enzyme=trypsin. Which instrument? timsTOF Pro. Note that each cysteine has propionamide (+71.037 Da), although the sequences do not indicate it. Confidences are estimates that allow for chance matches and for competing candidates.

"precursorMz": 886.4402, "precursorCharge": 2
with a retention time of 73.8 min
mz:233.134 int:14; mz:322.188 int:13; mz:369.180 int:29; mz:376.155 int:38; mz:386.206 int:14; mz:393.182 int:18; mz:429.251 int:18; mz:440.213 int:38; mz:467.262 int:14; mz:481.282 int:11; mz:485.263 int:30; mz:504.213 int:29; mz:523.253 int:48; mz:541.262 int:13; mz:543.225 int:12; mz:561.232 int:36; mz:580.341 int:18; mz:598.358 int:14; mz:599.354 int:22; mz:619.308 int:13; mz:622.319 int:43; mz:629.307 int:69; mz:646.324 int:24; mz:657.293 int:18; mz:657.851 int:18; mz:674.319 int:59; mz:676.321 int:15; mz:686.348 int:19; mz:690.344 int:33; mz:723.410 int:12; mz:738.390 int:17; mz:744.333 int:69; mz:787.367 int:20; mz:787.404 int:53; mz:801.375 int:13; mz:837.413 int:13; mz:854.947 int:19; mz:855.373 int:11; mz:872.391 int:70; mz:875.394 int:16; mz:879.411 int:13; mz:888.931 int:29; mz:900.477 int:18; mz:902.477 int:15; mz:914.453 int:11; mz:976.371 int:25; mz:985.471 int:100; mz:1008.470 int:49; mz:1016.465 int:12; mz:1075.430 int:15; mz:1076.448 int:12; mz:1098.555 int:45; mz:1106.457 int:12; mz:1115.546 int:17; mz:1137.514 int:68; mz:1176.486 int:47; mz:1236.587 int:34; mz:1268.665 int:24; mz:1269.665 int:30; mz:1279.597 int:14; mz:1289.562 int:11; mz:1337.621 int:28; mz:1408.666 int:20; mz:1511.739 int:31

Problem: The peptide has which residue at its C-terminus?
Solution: That is arginine (R).

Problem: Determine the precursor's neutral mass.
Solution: The m/z less the proton mass (1.00728), all multiplied by 2, is 1770.866 Da.

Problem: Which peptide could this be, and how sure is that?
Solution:
1) M[Oxidation]IDQGLILQDGSYFR | 0.99

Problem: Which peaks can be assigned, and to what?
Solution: 233.134 -> a_2 | 322.188 -> y_2 | 376.155 -> b_3 | 440.213 -> b_4-64 | 504.213 -> b_4 | 543.225 -> b_5-18 | 561.232 -> b_5 | 629.307 -> y_5 | 646.324 -> a_6 | 657.293 -> b_6-17 | 674.319 -> b_6 | 723.410 -> b_7-64 | 744.333 -> y_6 | 787.404 -> b_7 | 855.373 -> y_7-17 | 872.391 -> y_7 | 985.471 -> y_8 | 1098.555 -> y_9 | 1268.665 -> y_11 | 1269.665 -> y_11 13C | 1511.739 -> y_13
Likely also present: TVVGQITVDMMYGGM[Oxidation]R, charge 2, m/z 887.43; its peaks: 598.358 -> b_6 | 976.371 -> y_8 | 1176.486 -> y_10 | 1289.562 -> y_11